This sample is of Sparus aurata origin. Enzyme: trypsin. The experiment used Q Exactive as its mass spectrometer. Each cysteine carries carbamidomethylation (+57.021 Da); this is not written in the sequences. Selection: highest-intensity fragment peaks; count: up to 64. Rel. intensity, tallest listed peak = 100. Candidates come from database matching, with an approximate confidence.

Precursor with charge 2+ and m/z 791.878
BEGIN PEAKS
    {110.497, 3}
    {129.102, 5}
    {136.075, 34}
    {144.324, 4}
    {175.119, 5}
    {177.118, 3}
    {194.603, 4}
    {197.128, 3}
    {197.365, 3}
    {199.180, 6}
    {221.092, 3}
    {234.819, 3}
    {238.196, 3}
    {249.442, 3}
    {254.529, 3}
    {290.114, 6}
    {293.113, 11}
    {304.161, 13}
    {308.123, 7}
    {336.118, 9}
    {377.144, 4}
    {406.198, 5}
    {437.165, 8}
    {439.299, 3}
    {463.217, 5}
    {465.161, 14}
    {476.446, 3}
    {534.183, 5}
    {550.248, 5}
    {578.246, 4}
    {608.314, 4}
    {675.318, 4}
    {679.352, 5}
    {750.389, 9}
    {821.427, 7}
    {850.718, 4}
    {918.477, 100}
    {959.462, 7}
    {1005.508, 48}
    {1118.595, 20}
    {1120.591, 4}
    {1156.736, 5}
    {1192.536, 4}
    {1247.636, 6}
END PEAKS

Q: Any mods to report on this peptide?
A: Yes, the peptide bears deamidation on N1.

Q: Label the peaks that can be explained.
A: y(1) = 175.119, y(5) = 608.314, y(6) = 679.352, y(7) = 750.389, y(8) = 821.427, y(9) = 918.477, y(10) = 1005.508, y(11) = 1118.595, y(12) = 1247.636, b(3) = 336.118, b(4) = 465.161, b(5) = 578.246, a(3) = 308.123, a(4) = 437.165, a(5) = 550.248, internal-GY = 221.092, internal-YE = 293.113, internal-YEL = 406.198, internal-GYEL = 463.217, immonium Y = 136.075

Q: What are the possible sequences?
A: N(deam)GYELSPAAAANFTR (highly likely, 95%)